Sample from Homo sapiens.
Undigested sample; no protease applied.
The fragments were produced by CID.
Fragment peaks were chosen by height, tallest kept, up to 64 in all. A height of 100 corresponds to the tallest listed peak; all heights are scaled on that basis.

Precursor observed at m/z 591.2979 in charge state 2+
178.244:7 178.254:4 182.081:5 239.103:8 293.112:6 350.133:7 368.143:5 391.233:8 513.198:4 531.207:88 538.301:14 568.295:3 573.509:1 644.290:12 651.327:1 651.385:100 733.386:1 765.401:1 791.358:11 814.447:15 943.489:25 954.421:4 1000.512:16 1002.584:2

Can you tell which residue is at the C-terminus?
Tyrosine, Y.

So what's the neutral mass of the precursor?
Computed: 1180.581 Da. Method: (m/z − 1.00728) × 2.

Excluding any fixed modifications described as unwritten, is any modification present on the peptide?
None to report.

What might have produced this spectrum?
KVYFIYEGY (99%)

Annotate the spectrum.
651.385 → b5
531.207 → y4
943.489 → b7
1000.512 → b8
814.447 → b6
538.301 → b4
644.290 → y5
791.358 → y6
239.103 → y2
391.233 → b3
350.133 → y3-H2O
293.112 → int YE
182.081 → y1
368.143 → y3
513.198 → y4-H2O
954.421 → y7

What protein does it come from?
ATP-dependent 6-phosphofructokinase, platelet type (PFKP, Q01813), residues 56 to 64.